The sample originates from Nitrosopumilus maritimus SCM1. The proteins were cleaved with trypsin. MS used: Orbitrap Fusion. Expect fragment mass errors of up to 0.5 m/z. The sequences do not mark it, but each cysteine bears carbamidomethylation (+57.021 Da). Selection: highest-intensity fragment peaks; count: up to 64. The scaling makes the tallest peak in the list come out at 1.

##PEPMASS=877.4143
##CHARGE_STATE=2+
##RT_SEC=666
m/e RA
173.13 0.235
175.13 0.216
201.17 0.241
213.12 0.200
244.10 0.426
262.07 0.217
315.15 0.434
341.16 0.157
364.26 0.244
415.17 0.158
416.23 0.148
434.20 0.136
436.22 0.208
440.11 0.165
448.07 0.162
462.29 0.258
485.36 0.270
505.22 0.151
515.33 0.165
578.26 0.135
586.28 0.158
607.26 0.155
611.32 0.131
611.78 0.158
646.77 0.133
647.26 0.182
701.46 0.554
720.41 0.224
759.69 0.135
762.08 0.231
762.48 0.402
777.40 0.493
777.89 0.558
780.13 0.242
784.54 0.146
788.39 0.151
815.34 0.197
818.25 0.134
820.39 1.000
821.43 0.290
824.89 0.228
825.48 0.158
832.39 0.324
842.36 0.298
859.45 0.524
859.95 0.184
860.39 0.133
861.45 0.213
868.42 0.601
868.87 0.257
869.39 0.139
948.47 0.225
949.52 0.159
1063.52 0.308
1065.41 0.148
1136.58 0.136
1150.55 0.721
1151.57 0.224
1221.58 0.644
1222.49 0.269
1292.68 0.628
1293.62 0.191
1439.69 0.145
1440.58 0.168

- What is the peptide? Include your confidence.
  TVNFAASDKPMSNSER
Confidence: 99%

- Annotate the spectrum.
  820.39 (y7), 1150.55 (y10), 1221.58 (y11), 1292.68 (y12), 868.42 (precursor-H2O++), 777.40 (y14++), 315.15 (b3), 1063.52 (y9), 821.43 (y7 13C), 1222.49 (y11 13C), 462.29 (b4), 201.17 (b2), 173.13 (a2), 948.47 (y8), 720.41 (y13++), 1151.57 (y10 13C), 175.13 (y1), 1293.62 (y12 13C), 515.33 (b5-H2O), 949.52 (y8 13C), 586.28 (b6-H2O), 505.22 (y4), 788.39 (b8-H2O), 1439.69 (y13), 434.20 (a4), 646.77 (y12++), 611.32 (y11++)

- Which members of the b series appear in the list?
  b2, b3 and b4.

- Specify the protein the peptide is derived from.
  Phosphate ABC transporter, periplasmic phosphate-binding protein (Nmar_0479, A9A189), residues 86 to 101.

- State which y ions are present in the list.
  y1, y4, y7, y8, y9, y10, y11, y12, y13 and y14.